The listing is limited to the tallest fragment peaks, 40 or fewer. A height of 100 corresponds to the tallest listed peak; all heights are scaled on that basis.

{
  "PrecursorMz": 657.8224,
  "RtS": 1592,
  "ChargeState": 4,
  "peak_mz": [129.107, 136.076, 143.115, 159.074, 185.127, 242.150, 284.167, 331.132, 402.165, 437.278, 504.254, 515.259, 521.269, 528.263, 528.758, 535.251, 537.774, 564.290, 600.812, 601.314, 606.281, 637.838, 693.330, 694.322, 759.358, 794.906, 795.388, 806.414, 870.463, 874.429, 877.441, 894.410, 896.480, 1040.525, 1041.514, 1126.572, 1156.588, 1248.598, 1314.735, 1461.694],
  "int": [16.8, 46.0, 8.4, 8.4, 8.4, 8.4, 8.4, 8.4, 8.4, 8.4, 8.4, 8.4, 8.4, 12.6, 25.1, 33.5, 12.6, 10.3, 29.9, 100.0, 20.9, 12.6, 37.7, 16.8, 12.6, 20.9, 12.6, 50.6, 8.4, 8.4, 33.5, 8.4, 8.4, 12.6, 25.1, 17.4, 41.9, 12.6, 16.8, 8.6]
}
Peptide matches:
1) GHSHIVQDVTISADGAYALSASWDK: good, 90%
Mass error: -0.4 ppm
Intensity explained: 43%
Backbone bonds with an ion: 10 of 24
Measured neutral mass: 2627.260 Da
Annotated peaks: 136.08 (immonium Y) | 528.76 (b10-H2O^2) | 535.25 (y4) | 537.77 (b10^2) | 606.28 (y5) | 637.84 (b12^2) | 693.33 (y6) | 759.36 (b15^2) | 794.91 (b16^2) | 806.41 (y7) | 874.43 (b8) | 877.44 (y8) | 1040.53 (y9)

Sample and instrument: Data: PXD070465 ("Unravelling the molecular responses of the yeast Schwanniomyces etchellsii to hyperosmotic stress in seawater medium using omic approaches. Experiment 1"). The proteins underwent trypsin digestion. The spectra were recorded on TripleTOF 6600+.